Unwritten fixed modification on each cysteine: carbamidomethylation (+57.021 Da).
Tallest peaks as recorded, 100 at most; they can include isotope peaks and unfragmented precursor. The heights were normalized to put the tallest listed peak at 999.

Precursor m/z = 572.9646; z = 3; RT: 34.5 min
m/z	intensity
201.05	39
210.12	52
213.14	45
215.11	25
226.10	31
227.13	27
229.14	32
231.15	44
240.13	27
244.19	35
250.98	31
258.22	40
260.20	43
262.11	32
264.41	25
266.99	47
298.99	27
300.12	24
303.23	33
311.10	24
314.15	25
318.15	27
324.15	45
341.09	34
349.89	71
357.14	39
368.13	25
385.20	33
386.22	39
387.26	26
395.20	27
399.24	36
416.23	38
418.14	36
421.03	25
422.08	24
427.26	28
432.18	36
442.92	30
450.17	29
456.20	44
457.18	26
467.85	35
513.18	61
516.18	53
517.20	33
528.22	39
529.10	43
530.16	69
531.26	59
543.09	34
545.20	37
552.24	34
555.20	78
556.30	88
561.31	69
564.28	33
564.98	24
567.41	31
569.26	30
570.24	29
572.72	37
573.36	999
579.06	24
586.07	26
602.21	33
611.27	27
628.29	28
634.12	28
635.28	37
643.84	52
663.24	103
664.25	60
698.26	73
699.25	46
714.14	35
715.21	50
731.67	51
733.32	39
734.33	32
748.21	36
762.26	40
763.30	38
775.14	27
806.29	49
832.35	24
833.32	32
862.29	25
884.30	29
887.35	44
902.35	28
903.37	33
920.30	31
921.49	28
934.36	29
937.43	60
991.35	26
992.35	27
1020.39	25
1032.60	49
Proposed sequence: IRDMFVASVHEGLDK (confidence 99%)
Mods: none | Elemental formula: C75H121N21O23S | Cleavages seen: 10 of 14 | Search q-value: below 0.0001 | Organism: Bacillus subtilis | Measured neutral mass: 1715.872 Da
Identified fragments:
- y2, 262.11
- y4, 432.18
- y5, 561.31
- y6, 698.26
- y7^2, 399.24
- y8, 884.30
- y8^2, 442.92
- b3, 385.20
- b4, 516.18
- b5, 663.24
- b6, 762.26
- b7, 833.32
- b8, 920.30
- b10^2, 579.06
- b3-17, 368.13
- b8-18, 902.35
- a3, 357.14

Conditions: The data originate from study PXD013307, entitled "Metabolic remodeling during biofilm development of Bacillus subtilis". The analysed material came from Bacillus subtilis subsp. subtilis NCIB 3610 = ATCC 6051 = DSM 10. The sample: strain: NCIB 3610; material: pellicle biofilm cells; time: 28 h. Digestion protease: trypsin. Fragmentation method: HCD. Fragment m/z values are accurate only to about 0.5.